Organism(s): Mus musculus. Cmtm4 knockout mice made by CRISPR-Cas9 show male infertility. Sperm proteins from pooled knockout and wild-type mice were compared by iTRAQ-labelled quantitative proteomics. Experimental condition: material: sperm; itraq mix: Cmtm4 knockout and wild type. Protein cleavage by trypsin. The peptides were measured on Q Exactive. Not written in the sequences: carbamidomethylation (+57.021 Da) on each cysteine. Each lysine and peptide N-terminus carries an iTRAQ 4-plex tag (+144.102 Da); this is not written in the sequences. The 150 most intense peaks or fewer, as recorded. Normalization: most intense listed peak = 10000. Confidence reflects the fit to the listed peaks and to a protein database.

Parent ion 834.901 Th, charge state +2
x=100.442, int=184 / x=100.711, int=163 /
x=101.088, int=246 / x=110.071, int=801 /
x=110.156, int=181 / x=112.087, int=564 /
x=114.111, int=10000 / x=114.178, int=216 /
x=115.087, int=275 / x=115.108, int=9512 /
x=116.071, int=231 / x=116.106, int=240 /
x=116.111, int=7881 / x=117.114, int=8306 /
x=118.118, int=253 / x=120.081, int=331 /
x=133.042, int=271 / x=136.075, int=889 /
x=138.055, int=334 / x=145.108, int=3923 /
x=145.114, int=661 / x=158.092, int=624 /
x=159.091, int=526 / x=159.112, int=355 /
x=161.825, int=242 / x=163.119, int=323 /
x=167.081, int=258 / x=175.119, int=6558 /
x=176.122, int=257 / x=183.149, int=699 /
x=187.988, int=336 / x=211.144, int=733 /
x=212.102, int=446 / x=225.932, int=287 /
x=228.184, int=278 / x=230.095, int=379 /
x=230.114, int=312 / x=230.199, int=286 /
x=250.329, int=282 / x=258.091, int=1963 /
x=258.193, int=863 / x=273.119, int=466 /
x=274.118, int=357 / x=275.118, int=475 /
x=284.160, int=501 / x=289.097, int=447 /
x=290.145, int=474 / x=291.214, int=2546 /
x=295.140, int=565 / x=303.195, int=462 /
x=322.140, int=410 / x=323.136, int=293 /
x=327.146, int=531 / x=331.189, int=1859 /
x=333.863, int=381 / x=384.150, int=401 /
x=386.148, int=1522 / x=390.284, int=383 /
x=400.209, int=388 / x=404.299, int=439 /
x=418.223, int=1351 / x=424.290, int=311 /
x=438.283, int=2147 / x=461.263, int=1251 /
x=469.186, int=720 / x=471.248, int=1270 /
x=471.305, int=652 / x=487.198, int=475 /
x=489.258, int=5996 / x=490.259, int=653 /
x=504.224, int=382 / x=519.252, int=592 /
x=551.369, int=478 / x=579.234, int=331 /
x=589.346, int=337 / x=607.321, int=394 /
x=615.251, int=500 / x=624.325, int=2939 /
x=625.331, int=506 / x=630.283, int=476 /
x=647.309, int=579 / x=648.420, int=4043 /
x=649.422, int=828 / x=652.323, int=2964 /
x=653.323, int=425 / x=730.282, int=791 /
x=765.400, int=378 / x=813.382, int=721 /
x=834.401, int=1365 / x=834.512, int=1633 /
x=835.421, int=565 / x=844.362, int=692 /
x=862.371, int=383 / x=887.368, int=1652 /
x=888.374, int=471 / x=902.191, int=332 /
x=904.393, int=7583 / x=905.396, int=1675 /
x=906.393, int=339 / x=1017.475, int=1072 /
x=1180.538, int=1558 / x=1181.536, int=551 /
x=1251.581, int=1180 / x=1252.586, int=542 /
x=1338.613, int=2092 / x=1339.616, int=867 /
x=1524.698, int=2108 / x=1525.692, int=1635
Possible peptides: {"WSAYIPCQTQDR": "99%"}
From protein: Dipeptidase 3 (Dpep3, Q9DA79)
Location: 137-148
Protein's organism: Mus musculus
Measured neutral mass: 1667.787 Da
Specificity: one end was not made by the enzyme
Ion assignments: 114.111 tag reporter, 115.108 tag reporter, 117.114 tag reporter, 116.111 tag reporter, 904.393 y7, 175.119 y1, 489.258 b3, 145.108 whole tag, 652.323 b4, 624.325 a4, 1338.613 y11, 258.091 internal PC, 331.189 b1, 905.396 y7 13C, 887.368 y7-NH3, 1180.538 y9, 386.148 internal PCQ, 418.223 b2, 471.248 b3-H2O, 461.263 a3, 1251.581 b9, 1017.475 y8, 136.075 immonium Y, 1339.616 y11 13C, 730.282 internal PCQTQD, 211.144 internal IP, 183.149 internal IP-CO, 490.259 b3 13C, 158.092 y1-NH3, 519.252 y4, 647.309 y5, 112.087 immonium R-NH3, 1181.536 y9 13C, 1252.586 b9 13C, 159.091 immonium W, 625.331 a4 13C, 615.251 internal PCQTQ, 630.283 y5-NH3, 487.198 internal PCQT, 290.145 y2, 888.374 y7-NH3 13C, 273.119 y2-NH3, 303.195 a1, 289.097 internal CQ, 212.102 internal QT-H2O, 653.323 b4 13C, 322.140 internal SAY, 400.209 b2-H2O, 230.095 internal PC-CO, 765.400 b5, 906.393 y7 13C2, 230.114 internal QT, 133.042 immonium C(cam), 176.122 y1 13C, 118.118 tag reporter 13C, 116.106 tag reporter